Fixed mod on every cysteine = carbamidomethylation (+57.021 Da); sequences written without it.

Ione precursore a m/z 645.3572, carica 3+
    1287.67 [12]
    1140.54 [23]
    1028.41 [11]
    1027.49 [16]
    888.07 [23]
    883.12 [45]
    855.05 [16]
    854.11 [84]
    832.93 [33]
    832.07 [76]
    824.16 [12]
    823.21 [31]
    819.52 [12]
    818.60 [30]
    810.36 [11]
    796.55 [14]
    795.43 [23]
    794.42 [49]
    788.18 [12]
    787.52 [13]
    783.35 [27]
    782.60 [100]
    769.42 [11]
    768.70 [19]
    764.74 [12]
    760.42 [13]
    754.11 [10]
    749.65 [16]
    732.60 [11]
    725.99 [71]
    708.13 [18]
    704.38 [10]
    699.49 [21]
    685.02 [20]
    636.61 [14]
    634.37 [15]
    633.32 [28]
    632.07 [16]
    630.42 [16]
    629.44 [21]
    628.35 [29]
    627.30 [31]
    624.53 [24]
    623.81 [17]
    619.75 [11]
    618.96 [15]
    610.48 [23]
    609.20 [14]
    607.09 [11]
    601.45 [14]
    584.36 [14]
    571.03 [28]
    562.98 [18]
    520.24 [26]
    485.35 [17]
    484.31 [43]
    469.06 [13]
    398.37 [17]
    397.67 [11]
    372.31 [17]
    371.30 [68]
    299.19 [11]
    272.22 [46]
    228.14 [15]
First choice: NLAVADLLCGLFYIVPR
Match probability: 50%
Other candidates: NLAVADLLCGIFYIVPR (50%)
Mass alone cannot separate the I and L versions.
Neutral mass: 1933.050 Da
Ions assigned, taking the likeliest candidate:
    1287.67 [12] (b12)
    1140.54 [23] (b11)
    1028.41 [11] (b10 isotope)
    1027.49 [16] (b10)
    888.07 [23] (?)
    883.12 [45] (?)
    855.05 [16] (?)
    854.11 [84] (y15++)
    832.93 [33] (?)
    832.07 [76] (b15++)
    824.16 [12] (?)
    823.21 [31] (b15-H2O++)
    819.52 [12] (?)
    818.60 [30] (y14++)
    810.36 [11] (b8)
    796.55 [14] (?)
    795.43 [23] (y6 isotope)
    794.42 [49] (y6)
    788.18 [12] (?)
    787.52 [13] (?)
    783.35 [27] (?)
    782.60 [100] (b14++)
    769.42 [11] (?)
    768.70 [19] (?)
    764.74 [12] (?)
    760.42 [13] (?)
    754.11 [10] (?)
    749.65 [16] (?)
    732.60 [11] (?)
    725.99 [71] (b13++)
    708.13 [18] (?)
    704.38 [10] (?)
    699.49 [21] (?)
    685.02 [20] (?)
    636.61 [14] (?)
    634.37 [15] (?)
    633.32 [28] (?)
    632.07 [16] (?)
    630.42 [16] (?)
    629.44 [21] (?)
    628.35 [29] (?)
    627.30 [31] (?)
    624.53 [24] (?)
    623.81 [17] (?)
    619.75 [11] (?)
    618.96 [15] (?)
    610.48 [23] (?)
    609.20 [14] (?)
    607.09 [11] (?)
    601.45 [14] (?)
    584.36 [14] (b6)
    571.03 [28] (b11++)
    562.98 [18] (y9++)
    520.24 [26] (?)
    485.35 [17] (y4 isotope)
    484.31 [43] (y4)
    469.06 [13] (?)
    398.37 [17] (b4)
    397.67 [11] (?)
    372.31 [17] (y3 isotope)
    371.30 [68] (y3)
    299.19 [11] (b3)
    272.22 [46] (y2)
    228.14 [15] (b2)

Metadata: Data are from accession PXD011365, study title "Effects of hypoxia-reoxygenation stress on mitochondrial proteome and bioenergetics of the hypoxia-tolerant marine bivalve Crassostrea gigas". Sample origin: Magallana gigas. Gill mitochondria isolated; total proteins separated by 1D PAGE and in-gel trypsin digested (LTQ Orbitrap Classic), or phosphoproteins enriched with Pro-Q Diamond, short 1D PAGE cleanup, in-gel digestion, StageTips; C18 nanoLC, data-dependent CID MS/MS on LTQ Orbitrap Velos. Experimental condition: material: gill mitochondria; extract: phosphoprotein-enriched mitochondrial proteins. Digestion: trypsin. Low-resolution MS/MS; allow 0.5 m/z on fragment masses.